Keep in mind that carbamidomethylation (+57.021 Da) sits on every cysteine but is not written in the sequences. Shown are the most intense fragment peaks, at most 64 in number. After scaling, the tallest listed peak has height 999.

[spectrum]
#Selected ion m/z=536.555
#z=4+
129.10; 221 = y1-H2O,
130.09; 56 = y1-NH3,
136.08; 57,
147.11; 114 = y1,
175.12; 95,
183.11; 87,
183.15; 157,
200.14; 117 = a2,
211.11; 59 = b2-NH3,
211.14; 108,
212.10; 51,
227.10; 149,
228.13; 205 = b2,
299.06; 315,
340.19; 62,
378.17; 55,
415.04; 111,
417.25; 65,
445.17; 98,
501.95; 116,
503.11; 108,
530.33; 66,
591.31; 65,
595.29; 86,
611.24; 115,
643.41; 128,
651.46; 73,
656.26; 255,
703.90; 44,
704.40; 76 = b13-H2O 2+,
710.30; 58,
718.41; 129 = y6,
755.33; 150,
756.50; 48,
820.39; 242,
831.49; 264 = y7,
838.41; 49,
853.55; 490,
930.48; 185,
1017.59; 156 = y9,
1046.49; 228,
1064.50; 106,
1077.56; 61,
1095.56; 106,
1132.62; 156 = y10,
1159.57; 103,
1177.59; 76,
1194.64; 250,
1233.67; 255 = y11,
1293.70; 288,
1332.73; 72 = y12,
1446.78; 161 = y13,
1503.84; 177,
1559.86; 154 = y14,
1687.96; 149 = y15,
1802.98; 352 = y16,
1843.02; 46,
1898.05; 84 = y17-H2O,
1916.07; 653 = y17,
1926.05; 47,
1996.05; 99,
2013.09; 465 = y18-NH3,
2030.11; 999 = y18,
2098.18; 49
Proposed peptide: INLDKLNVTDSVINKVTEK
Confidence: 99%
Other possibilities: none
Calculated mass: 2142.1896 Da; Matched intensity: 48%; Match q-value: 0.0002; Organism: Homo sapiens; Neutral mass: 2142.191 Da; Order not shown by the fragments: S11-V12, N14-E18

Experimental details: Sample from Homo sapiens. Sample conditions: strain: HCT116; material: cells; treatment: DSP crosslinking; extract: immunoprecipitation, on-bead tryptic digest. The peptides come from proteins digested with trypsin. Data were collected on Q Exactive Plus. Processing: isotope clusters collapsed and converted to charge 1; other peaks left as measured.